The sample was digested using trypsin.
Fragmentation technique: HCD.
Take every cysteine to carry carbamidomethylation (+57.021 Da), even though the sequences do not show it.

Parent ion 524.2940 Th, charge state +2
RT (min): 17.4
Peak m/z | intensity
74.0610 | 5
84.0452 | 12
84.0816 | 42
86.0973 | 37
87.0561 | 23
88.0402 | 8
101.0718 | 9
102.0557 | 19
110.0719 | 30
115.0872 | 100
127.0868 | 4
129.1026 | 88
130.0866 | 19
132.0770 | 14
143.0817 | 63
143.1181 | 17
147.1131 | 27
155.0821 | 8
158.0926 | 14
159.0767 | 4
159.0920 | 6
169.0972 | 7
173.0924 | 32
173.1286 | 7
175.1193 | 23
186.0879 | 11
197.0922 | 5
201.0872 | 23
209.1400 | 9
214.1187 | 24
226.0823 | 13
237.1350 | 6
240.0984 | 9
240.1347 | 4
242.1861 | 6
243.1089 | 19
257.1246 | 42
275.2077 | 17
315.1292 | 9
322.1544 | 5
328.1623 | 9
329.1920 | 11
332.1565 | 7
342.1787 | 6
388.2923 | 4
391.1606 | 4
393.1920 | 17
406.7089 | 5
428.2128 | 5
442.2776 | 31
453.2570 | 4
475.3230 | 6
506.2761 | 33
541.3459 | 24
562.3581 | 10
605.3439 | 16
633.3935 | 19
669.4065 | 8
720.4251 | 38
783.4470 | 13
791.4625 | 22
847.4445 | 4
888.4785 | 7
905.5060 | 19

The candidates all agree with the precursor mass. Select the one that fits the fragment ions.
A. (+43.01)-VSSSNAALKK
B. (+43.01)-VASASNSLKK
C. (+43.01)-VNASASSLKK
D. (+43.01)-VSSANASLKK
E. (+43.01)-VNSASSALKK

The peptide is (+43.01)-VNASASSLKK (C). Matched b and y ions stand at 6 for A, 8 for B, 13 for C, 7 for D and 9 for E.

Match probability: 0.99
Labelled peaks:
- y1, 147.11
- y2, 275.21
- y3, 388.29
- y4, 475.32
- y5, 562.36
- y6, 633.39
- y7, 720.43
- y8, 791.46
- y9, 905.51
- y9^2, 453.26
- b1, 143.08
- b2, 257.12
- b3, 328.16
- y1-H2O, 129.10
- y1-NH3, 130.09
- y9-NH3, 888.48
- b2-NH3, 240.10
- a1, 115.09
- K-NH3 immonium, 84.08
- L/I immonium, 86.10
- N immonium, 87.06